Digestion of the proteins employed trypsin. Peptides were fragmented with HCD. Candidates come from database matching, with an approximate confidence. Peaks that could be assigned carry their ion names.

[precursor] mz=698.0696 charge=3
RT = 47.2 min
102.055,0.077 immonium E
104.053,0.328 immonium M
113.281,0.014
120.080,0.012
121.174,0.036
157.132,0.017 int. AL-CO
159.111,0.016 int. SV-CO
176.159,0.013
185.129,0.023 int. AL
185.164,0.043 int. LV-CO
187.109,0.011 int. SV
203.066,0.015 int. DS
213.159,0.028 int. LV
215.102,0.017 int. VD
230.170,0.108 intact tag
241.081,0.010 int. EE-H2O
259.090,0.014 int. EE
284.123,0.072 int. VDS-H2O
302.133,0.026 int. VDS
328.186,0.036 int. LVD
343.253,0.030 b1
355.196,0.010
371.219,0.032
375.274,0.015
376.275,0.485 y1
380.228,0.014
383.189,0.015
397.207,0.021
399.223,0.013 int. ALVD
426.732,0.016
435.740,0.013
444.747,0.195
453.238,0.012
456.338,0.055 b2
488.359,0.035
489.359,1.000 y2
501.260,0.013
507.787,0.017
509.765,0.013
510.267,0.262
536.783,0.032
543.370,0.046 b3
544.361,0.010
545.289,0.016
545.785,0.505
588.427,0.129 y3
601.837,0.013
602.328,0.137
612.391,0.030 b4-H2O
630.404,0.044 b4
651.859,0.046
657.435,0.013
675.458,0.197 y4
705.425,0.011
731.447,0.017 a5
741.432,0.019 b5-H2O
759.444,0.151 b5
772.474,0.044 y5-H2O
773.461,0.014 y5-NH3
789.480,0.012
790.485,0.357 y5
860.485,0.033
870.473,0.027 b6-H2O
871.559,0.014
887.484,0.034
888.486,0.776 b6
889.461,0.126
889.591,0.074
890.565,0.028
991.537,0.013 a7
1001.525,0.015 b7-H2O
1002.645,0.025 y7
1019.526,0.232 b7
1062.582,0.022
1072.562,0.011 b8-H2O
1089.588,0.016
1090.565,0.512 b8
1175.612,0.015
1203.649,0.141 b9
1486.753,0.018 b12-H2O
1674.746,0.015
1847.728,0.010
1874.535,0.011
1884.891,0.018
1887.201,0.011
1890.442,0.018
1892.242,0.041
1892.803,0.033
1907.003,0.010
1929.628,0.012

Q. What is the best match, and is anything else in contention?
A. [+229.1629]-LLSSEEMALVDSVLK[+229.1629] 90%

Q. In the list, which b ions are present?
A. b1, b2, b3, b4, b5, b6, b7, b8 and b9.

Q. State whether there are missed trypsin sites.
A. It has none.